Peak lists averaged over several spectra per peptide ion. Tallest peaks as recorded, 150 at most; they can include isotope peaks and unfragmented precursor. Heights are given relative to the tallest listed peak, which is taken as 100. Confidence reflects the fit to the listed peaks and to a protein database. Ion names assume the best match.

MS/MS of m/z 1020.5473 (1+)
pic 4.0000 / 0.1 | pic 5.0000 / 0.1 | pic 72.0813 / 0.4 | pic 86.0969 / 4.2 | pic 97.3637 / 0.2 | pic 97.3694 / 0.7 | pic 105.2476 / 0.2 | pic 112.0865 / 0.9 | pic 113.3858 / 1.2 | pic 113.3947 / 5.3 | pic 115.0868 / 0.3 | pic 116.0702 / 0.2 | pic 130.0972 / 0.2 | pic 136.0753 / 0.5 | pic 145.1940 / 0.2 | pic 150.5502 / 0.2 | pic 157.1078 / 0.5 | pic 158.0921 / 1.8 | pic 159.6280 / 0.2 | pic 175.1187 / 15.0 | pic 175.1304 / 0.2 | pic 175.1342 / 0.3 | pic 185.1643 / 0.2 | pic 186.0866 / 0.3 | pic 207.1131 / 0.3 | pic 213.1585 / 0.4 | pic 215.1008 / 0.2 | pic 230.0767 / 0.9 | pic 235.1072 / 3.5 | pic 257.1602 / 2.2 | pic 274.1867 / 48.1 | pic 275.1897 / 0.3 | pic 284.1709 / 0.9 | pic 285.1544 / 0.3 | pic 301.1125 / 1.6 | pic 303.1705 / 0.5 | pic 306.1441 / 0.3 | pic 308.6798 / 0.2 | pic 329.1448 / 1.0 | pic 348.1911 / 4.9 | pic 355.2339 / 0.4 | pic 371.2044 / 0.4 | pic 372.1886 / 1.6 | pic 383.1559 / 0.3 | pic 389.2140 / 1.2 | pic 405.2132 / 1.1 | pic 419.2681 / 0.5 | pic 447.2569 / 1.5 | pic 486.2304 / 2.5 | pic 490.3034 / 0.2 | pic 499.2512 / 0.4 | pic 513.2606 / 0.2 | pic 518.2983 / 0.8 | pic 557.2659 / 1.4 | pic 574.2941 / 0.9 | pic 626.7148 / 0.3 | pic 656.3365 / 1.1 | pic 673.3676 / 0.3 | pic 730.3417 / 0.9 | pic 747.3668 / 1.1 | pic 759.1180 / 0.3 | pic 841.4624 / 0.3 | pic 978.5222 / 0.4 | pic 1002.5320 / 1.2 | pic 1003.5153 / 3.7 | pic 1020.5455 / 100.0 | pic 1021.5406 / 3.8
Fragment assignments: prec 1020.5455, y2 274.1867, y1 175.1187, b3 348.1911, imm. L/I 86.0969, prec M+1 1021.5406, prec-NH3 1003.5153, b2 235.1072, y4-NH3 486.2304, internal AN-CO 158.0921, internal AND 301.1125, b4 447.2569, y5-NH3 557.2659, y3 389.2140, prec-H2O 1002.5320, b7 747.3668, y6-NH3 656.3365, internal NDV 329.1448, b7-NH3 730.3417, y5 574.2941, imm. R-NH3 112.0865, internal ND 230.0767, b5 518.2983, a4 419.2681, imm. Y 136.0753, y1-H2O 157.1078, internal AIVA 355.2339, imm. V 72.0813, internal IV 213.1585, y3-H2O 371.2044, internal AN 186.0866, internal VAN 285.1544, a2 207.1131, y2 M+1 275.1897, y6 673.3676, internal IV-CO 185.1643, a5 490.3034, internal DV 215.1008
Likeliest peptide: YAIVANDVR (confidence 0.99)
Elemental formula: C45H73N13O14
Protein match: DNA protection during starvation protein (dps, P0ABT2)
Taxon: Escherichia coli
Residues the ladder does not order: Y1-A2

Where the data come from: Organism of origin: Escherichia coli. The method of fragmentation was HCD.